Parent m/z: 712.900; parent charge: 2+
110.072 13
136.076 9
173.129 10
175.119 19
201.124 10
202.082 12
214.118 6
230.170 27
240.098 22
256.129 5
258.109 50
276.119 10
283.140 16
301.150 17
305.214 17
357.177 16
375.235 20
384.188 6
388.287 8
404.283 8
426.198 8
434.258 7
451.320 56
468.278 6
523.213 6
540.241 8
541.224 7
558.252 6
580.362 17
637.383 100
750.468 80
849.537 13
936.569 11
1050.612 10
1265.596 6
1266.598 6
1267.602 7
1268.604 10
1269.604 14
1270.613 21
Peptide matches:
1. SSTVNSVIGEK(tmtpro) - 99%
Formula: C54[13C]7H106N14[15N]2O22; Matched intensity: 65%; Measured neutral mass: 1423.785 Da; Order not fixed by the main ion series: S1-T3
Identified fragments: 637.38 [y3] | 750.47 [y4] | 451.32 [y1] | 258.11 [b3-H2O] | 580.36 [y2] | 301.15 [internal-VNS] | 305.21 [whole tag] | 283.14 [internal-VNS-H2O] | 357.18 [b4-H2O] | 849.54 [y5] | 202.08 [internal-NS] | 936.57 [y6] | 276.12 [b3] | 1050.61 [y7] | 173.13 [internal-TV-CO] | 201.12 [internal-TV] | 558.25 [b6-H2O] | 214.12 [internal-VN]

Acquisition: This one is from Arabidopsis thaliana. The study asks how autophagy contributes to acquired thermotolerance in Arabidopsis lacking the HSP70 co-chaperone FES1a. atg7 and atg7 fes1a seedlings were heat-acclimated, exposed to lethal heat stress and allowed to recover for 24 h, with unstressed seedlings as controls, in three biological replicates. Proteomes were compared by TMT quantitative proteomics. The sample: material: seedlings; medium: MS solid medium. The sample was digested using trypsin. Fragment spectra were generated by HCD and measured on Q Exactive HF.